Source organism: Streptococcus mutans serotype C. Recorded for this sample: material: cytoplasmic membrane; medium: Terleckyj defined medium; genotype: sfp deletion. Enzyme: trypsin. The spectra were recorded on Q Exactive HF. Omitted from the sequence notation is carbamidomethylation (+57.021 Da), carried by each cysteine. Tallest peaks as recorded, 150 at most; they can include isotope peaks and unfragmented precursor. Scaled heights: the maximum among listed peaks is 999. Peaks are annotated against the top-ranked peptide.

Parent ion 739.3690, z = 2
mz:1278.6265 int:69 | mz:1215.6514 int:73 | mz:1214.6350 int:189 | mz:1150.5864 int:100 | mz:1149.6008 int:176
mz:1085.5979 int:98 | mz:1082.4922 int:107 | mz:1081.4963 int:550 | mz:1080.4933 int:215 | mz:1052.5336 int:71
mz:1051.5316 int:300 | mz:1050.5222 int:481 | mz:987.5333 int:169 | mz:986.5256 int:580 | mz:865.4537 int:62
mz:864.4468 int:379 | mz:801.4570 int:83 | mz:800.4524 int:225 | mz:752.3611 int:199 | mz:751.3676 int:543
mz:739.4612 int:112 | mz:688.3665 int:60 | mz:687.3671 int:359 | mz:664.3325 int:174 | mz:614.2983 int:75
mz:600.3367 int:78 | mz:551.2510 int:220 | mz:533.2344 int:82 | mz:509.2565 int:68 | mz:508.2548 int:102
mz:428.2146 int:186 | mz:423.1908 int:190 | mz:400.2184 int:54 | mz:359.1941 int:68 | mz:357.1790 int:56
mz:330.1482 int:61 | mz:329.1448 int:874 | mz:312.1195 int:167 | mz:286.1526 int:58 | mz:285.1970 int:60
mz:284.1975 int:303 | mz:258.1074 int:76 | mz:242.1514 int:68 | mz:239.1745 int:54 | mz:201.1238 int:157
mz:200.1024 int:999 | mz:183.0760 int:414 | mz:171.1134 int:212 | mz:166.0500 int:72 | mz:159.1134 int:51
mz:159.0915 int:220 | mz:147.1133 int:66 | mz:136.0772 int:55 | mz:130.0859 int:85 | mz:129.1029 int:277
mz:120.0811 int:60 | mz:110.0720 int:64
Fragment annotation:
mz,ion
129.1029,y1-H2O
130.0859,y1-NH3
147.1133,y1
159.0915,imm(W)
183.0760,b2-NH3
200.1024,b2
201.1238,int LS
242.1514,int LQ
258.1074,int QE
286.1526,int VW
312.1195,b3-NH3
329.1448,b3
330.1482,b3 isotope
357.1790,int QEV
359.1941,y3-CH4SO
400.2184,a4
423.1908,y3
428.2146,b4
533.2344,y4-H2O
551.2510,y4
600.3367,y5-CH4SO
614.2983,b5
664.3325,y5
687.3671,y6-CH4SO
688.3665,y6-CH4SO isotope
751.3676,y6
800.4524,y7-CH4SO
801.4570,y7-CH4SO isotope
864.4468,y7
865.4537,y7 isotope
986.5256,y8-CH4SO
987.5333,y8-CH4SO isotope
1050.5222,y8
1051.5316,y8 isotope
1052.5336,y8 2nd isotope
1085.5979,y9-CH4SO
1149.6008,y9
1214.6350,y10-CH4SO
1278.6265,y10
Rank 1: AQEVWLSLQM[Oxidation]EK
Reliability: very strong, 99%
Mods: oxidation on M10; Chemical formula: C65H104N16O21S; Precursor error: -3.3 ppm; Explained intensity: 78%; Bond coverage: 9 of 11; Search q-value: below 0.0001; From protein: Penicillin-binding protein PBP1A (pbp1a, A0AAX1K0V0); Position in protein: 178-189; Taxon: Streptococcus mutans; Order not fixed by the main ion series: A1-Q2, M10-E11